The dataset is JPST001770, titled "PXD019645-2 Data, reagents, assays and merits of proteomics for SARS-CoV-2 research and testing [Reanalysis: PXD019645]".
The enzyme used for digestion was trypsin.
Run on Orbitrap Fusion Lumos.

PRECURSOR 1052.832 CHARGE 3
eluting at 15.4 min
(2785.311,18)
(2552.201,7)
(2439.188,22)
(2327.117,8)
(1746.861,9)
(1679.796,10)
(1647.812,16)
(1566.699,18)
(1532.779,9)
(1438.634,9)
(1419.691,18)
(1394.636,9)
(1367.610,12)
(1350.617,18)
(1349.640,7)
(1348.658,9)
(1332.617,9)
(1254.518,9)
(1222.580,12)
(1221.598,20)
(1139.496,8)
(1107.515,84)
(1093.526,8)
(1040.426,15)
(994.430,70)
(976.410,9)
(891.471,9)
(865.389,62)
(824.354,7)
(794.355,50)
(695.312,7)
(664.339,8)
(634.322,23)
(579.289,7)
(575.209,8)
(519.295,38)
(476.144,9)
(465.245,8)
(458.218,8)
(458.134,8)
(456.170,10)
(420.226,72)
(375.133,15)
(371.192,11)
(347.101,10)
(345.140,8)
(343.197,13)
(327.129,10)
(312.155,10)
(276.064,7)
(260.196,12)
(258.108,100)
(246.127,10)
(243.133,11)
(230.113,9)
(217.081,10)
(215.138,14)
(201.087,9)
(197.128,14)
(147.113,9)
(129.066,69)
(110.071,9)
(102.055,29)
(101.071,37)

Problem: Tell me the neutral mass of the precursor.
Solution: Neutral mass: 3155.474 Da; formula: (m/z − 1.00728) × 3.

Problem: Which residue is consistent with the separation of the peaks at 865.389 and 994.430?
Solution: The spacing of 129.041 matches glutamate (E), whose residue mass is 129.043.

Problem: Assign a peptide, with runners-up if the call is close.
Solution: GAEISEENSEGGLHVDLAQIIEAC(cam)DVC(cam)LK (confidence 0.99)

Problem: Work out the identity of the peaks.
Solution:
101.071  a2
102.055  imm E
110.071  imm H
129.066  b2
147.113  y1
201.087  AE internal
215.138  EI-CO internal
217.081  SE internal
230.113  a3
243.133  EI internal
258.108  b3
260.196  y2
276.064  C(cam)D internal
343.197  a4
347.101  AC(cam)D internal
371.192  b4
375.133  C(cam)DV internal
420.226  y3
465.245  LHVD internal
476.144  EAC(cam)D internal
519.295  y4
634.322  y5
794.355  y6
865.389  y7
994.430  y8
1107.515  y9
1348.658  y11
1419.691  y12
1532.779  y13
1647.812  y14
1746.861  y15
2327.117  y21
2552.201  y23-H2O

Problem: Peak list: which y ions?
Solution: y1, y2, y3, y4, y5, y6, y7, y8, y9, y11, y12, y13, y14, y15 and y21.

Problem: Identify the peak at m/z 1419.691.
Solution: m/z 1419.691 = y12; the last 12 residues (AQIIEACDVCLK), charge 1+.

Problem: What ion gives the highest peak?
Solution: m/z 258.108: b3, the first 3 residues (GAE), charge 1+.